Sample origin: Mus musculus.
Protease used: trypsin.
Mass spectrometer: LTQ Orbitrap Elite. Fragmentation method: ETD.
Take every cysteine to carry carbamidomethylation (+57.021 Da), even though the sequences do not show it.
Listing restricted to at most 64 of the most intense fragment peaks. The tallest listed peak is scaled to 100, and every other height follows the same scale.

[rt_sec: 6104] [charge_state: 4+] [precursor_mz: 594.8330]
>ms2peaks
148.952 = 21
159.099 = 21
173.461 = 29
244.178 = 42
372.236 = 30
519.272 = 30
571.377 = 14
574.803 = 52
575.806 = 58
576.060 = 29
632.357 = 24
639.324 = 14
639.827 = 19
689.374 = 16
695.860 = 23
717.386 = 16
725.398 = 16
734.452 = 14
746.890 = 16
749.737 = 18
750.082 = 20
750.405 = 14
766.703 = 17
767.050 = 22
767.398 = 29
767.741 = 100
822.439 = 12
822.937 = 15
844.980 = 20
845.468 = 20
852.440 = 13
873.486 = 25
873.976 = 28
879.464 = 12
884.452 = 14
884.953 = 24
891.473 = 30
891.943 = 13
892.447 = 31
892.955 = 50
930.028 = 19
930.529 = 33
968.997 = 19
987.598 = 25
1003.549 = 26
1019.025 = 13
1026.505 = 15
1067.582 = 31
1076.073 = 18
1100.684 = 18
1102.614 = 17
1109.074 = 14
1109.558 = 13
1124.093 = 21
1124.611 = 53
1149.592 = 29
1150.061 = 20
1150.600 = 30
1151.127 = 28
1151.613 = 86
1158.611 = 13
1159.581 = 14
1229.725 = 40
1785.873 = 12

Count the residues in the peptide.
The peptide is 20 residues long.

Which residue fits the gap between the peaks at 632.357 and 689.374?
The gap comes to 57.017. The residue that fits is glycine (G), residue mass 57.021.

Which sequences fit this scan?
1. LIVVEYRPLEQPHPGIM[+15.9949]QLK (prob. 99%)

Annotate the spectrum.
244.178: z2, 372.236: z3, 519.272: z4, 571.377: c5, 574.803: z10^2, 632.357: z5, 639.324: z11^2, 639.827: z11^2 iso1, 689.374: z6, 695.860: z12^2, 734.452: c6, 749.737: c19^3, 822.439: z14^2, 822.937: z14^2 iso1, 844.980: c14^2, 873.486: c15^2, 930.028: c16^2, 930.529: c16^2 iso1, 987.598: c8, 1003.549: c17^2, 1067.582: c18^2, 1100.684: c9, 1124.093: z19^2, 1229.725: c10